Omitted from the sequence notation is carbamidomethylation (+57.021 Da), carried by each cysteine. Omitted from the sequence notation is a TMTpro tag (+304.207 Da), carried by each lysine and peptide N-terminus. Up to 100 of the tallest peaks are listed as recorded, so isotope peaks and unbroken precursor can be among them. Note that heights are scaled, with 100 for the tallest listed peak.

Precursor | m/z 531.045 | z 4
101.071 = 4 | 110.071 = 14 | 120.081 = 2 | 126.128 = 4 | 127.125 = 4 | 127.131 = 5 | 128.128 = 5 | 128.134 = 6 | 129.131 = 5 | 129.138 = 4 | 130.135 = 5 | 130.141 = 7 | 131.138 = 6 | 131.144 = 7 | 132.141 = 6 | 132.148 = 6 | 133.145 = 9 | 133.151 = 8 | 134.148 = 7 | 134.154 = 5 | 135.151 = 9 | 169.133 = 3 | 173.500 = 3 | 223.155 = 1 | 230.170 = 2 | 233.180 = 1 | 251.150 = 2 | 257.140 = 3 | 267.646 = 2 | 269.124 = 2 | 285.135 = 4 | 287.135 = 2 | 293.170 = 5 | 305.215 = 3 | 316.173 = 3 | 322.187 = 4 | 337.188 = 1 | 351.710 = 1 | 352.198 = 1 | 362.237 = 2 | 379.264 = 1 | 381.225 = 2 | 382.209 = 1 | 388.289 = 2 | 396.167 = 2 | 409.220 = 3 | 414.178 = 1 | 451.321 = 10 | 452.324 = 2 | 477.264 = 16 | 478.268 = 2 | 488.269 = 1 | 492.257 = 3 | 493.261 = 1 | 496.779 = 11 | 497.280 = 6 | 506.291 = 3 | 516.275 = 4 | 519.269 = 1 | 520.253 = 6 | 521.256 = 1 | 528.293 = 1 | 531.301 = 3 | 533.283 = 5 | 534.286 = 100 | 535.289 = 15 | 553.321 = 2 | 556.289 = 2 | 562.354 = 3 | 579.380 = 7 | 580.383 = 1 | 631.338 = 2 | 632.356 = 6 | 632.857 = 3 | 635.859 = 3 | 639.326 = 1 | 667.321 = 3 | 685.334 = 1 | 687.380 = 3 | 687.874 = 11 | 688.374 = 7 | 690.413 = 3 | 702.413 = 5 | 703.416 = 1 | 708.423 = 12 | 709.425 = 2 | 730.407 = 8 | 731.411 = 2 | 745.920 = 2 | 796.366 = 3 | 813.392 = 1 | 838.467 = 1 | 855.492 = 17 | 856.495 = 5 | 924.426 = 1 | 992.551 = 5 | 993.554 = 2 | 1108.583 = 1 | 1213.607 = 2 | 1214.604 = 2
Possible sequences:
1. GDGPVQGTIHFEQK (99%)
Calculated monoisotopic mass: 2120.1511 Da
Bonds covered: 12 of 13
Observed mass: 2120.151 Da
Order taken from the database: G7-T8
Peak annotations: 101.071: immonium Q; 110.071: immonium H; 120.081: immonium F; 126.128: reporter ion; 127.125: reporter ion; 127.131: reporter ion; 128.128: reporter ion; 128.134: reporter ion; 129.131: reporter ion; 129.138: reporter ion; 130.135: reporter ion; 130.141: reporter ion; 131.138: reporter ion; 131.144: reporter ion; 132.141: reporter ion; 132.148: reporter ion; 133.145: reporter ion; 133.151: reporter ion; 134.148: reporter ion; 134.154: reporter ion; 135.151: reporter ion; 223.155: IH-CO internal; 251.150: IH internal; 257.140: HF-CO internal; 269.124: QGT-H2O internal; 285.135: HF internal; 287.135: QGT internal; 305.215: tag ion; 352.198: TIH internal; 362.237: b1; 382.209: GPVQ internal; 396.167: HFE-H2O internal; 409.220: GTIH internal; 414.178: HFE internal; 451.321: y1; 452.324: y1 iso1; 477.264: b2; 478.268: b2 iso1; 488.269: y5-NH3++; 496.779: y5++; 497.280: y5++ iso1; 506.291: a3; 516.275: b3-H2O; 534.286: b3; 535.289: b3 iso1; 553.321: y6++; 562.354: y2-NH3; 579.380: y2; 580.383: y2 iso1; 631.338: b4; 632.356: y8++; 632.857: y8++ iso1; 687.380: y9-H2O++; 687.874: y9-NH3++; 688.374: y9-NH3++ iso1; 690.413: y3-H2O; 702.413: a5; 703.416: a5 iso1; 708.423: y3; 709.425: y3 iso1; 730.407: b5; 731.411: b5 iso1; 745.920: y10++; 838.467: y4-NH3; 855.492: y4; 856.495: y4 iso1; 992.551: y5; 993.554: y5 iso1

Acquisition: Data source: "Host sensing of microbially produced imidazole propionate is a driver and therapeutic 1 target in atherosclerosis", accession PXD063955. Sample: Mus musculus. Cleavage enzyme: trypsin. Tandem mass spectra were obtained on Orbitrap Fusion by means of HCD fragmentation.